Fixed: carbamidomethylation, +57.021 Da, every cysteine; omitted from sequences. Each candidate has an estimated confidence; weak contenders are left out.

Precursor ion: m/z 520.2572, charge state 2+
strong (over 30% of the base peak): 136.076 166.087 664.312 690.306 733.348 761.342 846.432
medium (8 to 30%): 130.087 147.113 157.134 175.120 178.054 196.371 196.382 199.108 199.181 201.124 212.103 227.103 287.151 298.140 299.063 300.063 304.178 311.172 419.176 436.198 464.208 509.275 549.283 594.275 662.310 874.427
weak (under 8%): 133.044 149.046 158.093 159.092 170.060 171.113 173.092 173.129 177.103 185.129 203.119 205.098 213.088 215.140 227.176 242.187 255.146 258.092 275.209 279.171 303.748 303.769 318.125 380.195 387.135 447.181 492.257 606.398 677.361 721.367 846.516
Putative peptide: FRCPEAIF
Confidence in the match: 50%
Lower-ranked matches: FRCPEALF (prob. 50%)
The I/L forms fit the peaks equally well.
Interpreted peaks, assuming the first: {"Imm-C(cam)": 133.044, "y1": 166.087, "y2": 279.171, "b2-NH3": 287.151, "int. PEA": 298.140, "b2": 304.178, "int. CPE": 387.135, "b3-NH3": 447.181, "b3": 464.208, "a5": 662.310, "b5": 690.306, "a6": 733.348, "b6": 761.342, "a7": 846.432, "b7": 874.427}

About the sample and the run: organism=Equus caballus. The sample: material: dental pulp of cheek tooth; extract: guanidine hydrochloride extract. The proteins underwent trypsin digestion. The instrument used was Q Exactive HF.